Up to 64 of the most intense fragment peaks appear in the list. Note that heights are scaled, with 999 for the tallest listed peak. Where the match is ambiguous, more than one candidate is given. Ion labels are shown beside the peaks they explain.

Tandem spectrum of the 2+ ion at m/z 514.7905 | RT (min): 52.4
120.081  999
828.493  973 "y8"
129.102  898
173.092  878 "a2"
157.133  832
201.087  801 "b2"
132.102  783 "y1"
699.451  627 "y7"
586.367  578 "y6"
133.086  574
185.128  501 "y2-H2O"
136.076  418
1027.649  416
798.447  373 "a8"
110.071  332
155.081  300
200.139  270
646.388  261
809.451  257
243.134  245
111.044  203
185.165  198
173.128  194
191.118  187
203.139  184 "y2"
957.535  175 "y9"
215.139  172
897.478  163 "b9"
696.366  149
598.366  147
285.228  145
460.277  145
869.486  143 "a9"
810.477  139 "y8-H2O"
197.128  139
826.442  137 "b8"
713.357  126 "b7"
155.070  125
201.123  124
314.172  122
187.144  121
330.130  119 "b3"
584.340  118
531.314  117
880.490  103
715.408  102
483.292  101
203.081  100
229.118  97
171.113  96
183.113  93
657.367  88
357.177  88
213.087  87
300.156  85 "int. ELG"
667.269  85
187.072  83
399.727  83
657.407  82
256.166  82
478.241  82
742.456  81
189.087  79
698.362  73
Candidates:
#1 AEELGRGIAL, confident
Modifications: none
Calculated monoisotopic mass: 1027.5662 Da
Explained intensity: 41%
Bond coverage: 7 of 9
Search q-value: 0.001
Protein match: Mitochondrial potassium channel ATP-binding subunit (ABCB8, Q9NUT2)
Organism: Homo sapiens
Measured neutral mass: 1027.566 Da
Order taken from the database: G5-G7

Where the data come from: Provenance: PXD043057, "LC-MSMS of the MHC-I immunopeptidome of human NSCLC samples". Source species: Homo sapiens. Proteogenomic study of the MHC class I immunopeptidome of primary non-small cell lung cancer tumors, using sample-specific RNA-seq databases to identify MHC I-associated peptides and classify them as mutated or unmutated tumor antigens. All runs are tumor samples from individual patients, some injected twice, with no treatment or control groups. Conditions of this sample: material: lung tumor tissue; clinical group: non-small cell lung carcinoma; extract: MHC class I immunoprecipitation (W6/32), eluted peptides. Prep note: protease digestion skipped. For these measurements the instrument was orbitrap.